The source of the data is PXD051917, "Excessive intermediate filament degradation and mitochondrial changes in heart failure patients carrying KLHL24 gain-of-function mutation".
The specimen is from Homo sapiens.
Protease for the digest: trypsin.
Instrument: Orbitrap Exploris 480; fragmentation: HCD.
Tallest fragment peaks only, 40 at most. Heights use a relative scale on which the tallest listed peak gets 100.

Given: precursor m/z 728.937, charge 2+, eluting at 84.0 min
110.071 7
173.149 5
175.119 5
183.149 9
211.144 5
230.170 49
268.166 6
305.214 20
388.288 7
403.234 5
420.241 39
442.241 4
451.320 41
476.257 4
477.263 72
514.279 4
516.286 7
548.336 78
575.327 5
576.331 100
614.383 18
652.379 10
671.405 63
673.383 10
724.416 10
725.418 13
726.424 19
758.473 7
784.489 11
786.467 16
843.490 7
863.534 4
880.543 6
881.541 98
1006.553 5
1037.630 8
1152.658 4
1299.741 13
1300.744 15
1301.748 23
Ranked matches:
- [TMTpro]-DGVPIGYK[TMTpro] (prob. 99%)
Calculated mass: 1455.8583 Da | Source protein: Peptidyl-prolyl cis-trans isomerase H (PPIH, O43447) | Protein positions: 54-61 | Taxon: Homo sapiens
What each peak is:
- 576.331: b3
- 881.541: y5
- 548.336: a3
- 477.263: b2
- 671.405: y3
- 451.320: y1
- 420.241: b1
- 305.214: cleaved tag
- 614.383: y2
- 786.467: b5
- 784.489: y4
- 673.383: b4
- 183.149: int. PI-CO
- 1037.630: y7
- 843.490: b6
- 758.473: a5
- 268.166: int. PIG
- 211.144: int. PI
- 1006.553: b7